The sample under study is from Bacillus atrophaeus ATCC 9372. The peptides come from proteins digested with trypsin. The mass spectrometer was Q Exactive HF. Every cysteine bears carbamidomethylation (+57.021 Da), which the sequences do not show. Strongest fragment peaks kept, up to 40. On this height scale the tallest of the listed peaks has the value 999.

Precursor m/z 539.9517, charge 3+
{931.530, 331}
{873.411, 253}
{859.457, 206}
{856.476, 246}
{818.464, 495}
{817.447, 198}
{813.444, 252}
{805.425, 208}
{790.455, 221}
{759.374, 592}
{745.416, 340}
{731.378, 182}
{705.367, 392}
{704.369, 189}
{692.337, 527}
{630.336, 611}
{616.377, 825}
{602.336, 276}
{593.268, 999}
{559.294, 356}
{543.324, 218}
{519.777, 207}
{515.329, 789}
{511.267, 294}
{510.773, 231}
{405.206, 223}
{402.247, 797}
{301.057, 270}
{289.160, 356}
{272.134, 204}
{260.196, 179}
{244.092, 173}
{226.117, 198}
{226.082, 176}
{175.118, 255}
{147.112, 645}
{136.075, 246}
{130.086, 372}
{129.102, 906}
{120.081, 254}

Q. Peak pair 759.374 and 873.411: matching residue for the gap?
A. Peak-to-peak difference 114.037; matches asparagine (N), residue mass 114.043.

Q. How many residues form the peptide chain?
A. The peptide is 14 residues long.

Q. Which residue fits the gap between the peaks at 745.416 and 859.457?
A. The match is asparagine (N): gap 114.041, residue mass 114.043.

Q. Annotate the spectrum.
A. y1 at 175.118, y2 at 289.160, y3 at 402.247, y4 at 515.329, y5 at 616.377, y6 at 745.416, y7 at 859.457, b5 at 559.294, b6 at 630.336, b7 at 759.374, b8 at 873.411, y2-NH3 at 272.134, a6 at 602.336, a7 at 731.378, immonium F at 120.081

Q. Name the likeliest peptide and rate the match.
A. FRAPSAENETLLNR - 99%

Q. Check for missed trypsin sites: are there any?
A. Total missed: 1 (after R2).

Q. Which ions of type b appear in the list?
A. b5, b6, b7 and b8.